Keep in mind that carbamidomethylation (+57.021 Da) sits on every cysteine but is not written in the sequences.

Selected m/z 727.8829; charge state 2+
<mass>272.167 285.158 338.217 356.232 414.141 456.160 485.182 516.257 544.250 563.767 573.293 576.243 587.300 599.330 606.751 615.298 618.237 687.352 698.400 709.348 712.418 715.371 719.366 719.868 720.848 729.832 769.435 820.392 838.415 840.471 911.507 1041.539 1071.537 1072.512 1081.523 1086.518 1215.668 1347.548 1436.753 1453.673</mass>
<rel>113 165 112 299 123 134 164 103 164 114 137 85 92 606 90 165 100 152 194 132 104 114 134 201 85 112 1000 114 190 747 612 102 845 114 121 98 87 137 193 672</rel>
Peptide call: IGNVCAAGLGQAPAR (firm, 99%)
Modifications: only the fixed ones
Precursor mass error: +3.6 ppm
Bond coverage: 7 of 14
Measured neutral mass: 1453.751 Da
Cleavage: one end was not made by the enzyme
Order not fixed by the main ion series: I1-N3, G10-R15
Ions assigned: b3 at 285.158, b5 at 544.250, a6 at 587.300, y6 at 599.330, b6 at 615.298, y7 at 712.418, p-17^2+ at 719.366, p-17^2+ 13C at 719.868, y8 at 769.435, b9-18 at 838.415, y9 at 840.471, y10 at 911.507, y11 at 1071.537

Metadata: The digest was prepared with trypsin. Measured on timsTOF Pro.